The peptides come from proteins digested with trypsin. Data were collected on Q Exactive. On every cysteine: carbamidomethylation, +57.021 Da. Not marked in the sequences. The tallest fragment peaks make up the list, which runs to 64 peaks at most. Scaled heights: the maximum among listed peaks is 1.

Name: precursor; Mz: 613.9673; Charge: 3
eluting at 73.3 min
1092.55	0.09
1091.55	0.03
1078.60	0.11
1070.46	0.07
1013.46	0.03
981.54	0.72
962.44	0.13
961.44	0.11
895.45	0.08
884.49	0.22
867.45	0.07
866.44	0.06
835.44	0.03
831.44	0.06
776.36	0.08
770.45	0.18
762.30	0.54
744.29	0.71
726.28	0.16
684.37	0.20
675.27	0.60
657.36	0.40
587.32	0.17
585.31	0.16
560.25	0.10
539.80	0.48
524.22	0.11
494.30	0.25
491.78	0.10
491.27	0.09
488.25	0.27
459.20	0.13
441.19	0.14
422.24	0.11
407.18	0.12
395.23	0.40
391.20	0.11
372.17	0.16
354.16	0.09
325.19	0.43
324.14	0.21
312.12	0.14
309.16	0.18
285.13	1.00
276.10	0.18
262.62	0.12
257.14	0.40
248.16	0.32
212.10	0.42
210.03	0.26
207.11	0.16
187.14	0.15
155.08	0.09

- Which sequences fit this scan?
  {"HFSSTDSPPNIYVFTK": "99%"}

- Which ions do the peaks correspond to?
  248.16 y2, 395.23 y3, 494.30 y4, 657.36 y5, 770.45 y6, 884.49 y7, 981.54 y8, 491.27 y8++, 1078.60 y9, 539.80 y9++, 285.13 b2, 372.17 b3, 459.20 b4, 560.25 b5, 675.27 b6, 762.30 b7, 1070.46 b10, 354.16 b3-H2O, 441.19 b4-H2O, 744.29 b7-H2O, 257.14 a2, 212.10 internal PN, 309.16 internal PPN, 325.19 internal PNI, 391.20 internal NIY, 422.24 internal PPNI, 488.25 internal PNIY, 585.31 internal PPNIY, 587.32 internal PNIYV, 684.37 internal PPNIYV, 491.78 y8++ 13C

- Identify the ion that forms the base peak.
  m/z 285.13: b2, the first 2 residues (HF), charge 1+.

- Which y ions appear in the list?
  y2, y3, y4, y5, y6, y7, y8 and y9.

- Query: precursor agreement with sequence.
  The error is -2.1 ppm, given a calculated m/z of 613.9686.